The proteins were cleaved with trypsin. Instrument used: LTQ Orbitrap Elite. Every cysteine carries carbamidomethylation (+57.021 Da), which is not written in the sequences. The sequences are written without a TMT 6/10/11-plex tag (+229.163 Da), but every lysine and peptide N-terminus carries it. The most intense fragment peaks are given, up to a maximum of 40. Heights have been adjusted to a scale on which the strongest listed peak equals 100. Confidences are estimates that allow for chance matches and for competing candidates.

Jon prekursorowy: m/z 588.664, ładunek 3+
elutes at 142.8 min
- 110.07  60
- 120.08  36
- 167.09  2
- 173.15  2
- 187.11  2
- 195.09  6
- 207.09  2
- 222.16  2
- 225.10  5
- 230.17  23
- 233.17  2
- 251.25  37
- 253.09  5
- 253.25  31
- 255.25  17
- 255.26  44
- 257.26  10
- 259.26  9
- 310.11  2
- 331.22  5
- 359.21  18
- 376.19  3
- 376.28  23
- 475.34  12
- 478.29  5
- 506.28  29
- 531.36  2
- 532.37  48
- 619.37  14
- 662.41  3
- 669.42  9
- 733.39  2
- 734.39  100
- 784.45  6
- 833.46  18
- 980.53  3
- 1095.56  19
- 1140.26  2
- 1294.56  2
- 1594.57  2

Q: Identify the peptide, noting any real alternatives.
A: EFLDVFDHGVK, confident, 99%

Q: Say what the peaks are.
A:
  110.07 imm. H
  120.08 imm. F
  167.09 internal-HG-28
  195.09 internal-HG
  225.10 internal-DH-28
  230.17 cleaved tag
  253.09 internal-DH
  310.11 internal-DHG
  331.22 a1
  359.21 b1
  376.19 internal-FLD
  376.28 y1
  475.34 y2
  478.29 a2
  506.28 b2
  532.37 y3
  619.37 b3
  669.42 y4
  734.39 b4
  784.45 y5
  833.46 b5
  980.53 b6
  1095.56 b7

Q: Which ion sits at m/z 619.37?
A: The annotation at m/z 619.37 is b3, which stands for the first 3 residues (EFL), charge 1+.

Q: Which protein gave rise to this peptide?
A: EF-hand domain-containing protein (MGAL_10B017415, A0A8B6ELY9), residues 115 to 125.